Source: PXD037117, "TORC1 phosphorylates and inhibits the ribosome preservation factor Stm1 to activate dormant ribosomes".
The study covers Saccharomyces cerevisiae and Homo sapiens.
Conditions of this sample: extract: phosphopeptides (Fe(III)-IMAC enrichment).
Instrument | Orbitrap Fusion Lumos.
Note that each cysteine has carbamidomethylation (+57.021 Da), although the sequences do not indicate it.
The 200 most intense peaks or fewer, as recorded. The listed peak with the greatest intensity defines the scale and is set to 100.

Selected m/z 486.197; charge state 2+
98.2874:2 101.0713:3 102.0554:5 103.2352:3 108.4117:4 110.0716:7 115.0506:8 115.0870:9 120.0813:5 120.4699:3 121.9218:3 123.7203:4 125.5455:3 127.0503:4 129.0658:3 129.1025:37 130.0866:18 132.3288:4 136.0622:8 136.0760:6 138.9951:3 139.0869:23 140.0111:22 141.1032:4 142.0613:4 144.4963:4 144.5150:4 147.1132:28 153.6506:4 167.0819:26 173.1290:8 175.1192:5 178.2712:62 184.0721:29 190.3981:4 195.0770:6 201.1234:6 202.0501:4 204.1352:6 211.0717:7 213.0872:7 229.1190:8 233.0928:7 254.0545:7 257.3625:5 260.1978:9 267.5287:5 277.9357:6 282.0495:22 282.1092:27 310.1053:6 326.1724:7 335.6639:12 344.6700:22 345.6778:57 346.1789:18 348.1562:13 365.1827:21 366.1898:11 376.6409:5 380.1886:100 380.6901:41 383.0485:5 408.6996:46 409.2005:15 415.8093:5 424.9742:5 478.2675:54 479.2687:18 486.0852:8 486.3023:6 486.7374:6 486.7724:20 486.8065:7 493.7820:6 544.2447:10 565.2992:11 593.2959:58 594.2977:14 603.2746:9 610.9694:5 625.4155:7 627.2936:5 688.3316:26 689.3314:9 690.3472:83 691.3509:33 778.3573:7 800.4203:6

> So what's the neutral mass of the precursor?
970.379 Da = 2 × (m/z − 1.00728).

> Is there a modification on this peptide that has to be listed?
Modified: yes (phosphorylation on S3).

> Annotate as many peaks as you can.
immonium Q: 101.0713
b2: 115.0506
y1: 175.1192
b3-H3PO4: 184.0721
a3: 254.0545
b3: 282.0495
y5²⁺: 345.6778
y5²⁺ 13C: 346.1789
y6-H3PO4²⁺: 380.1886
y6-H3PO4²⁺ 13C: 380.6901
y7-H3PO4²⁺: 408.6996
y7-H3PO4²⁺ 13C: 409.2005
y5: 690.3472
y5 13C: 691.3509

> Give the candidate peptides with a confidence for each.
GGS[+79.9663]CAQRR
Confidence in the match: 98%

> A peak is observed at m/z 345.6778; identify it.
Ion: y5²⁺. m/z: 345.6778. Corresponds to the last 5 residues (CAQRR), charge 2+.